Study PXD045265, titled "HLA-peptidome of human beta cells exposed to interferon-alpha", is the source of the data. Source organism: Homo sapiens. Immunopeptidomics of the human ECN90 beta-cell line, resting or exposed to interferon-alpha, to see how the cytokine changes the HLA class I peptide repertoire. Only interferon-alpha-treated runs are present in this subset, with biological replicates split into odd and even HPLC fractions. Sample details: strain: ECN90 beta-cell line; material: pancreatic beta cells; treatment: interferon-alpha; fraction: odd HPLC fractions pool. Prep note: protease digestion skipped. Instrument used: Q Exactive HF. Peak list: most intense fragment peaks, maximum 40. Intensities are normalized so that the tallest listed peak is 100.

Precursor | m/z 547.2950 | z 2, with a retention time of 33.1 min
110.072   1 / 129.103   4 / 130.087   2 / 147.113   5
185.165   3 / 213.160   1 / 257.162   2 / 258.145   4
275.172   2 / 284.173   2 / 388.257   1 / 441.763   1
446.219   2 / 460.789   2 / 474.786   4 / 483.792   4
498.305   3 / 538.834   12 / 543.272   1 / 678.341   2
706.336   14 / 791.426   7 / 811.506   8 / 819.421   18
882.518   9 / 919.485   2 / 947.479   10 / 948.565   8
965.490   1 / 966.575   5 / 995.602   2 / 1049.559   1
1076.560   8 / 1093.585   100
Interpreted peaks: y1-H2O (129.103), y1-NH3 (130.087), y1 (147.113), y2-H2O (257.162), y2-NH3 (258.145), y2 (275.172), y3 (388.257), b4 (446.219), b5 (543.272), a6 (678.341), b6 (706.336), a7 (791.426), b7 (819.421), a8 (919.485), b8 (947.479), precursor (1093.585)
Sequence: RMGTPYLQK (prob. 99%)
Mods: none; Elemental formula: C48H80N14O13S; Monoisotopic mass: 1092.5750 Da; Error: +0.4 ppm; Intensity explained: 70%; Backbone bonds with an ion: 5 of 8
Probable second peptide in the scan: VLSERLLHK/2 at m/z 547.84, with b2 (213.160), y2 (284.173), b7 (811.506), y7 (882.518), b8 (948.565), y8 (995.602)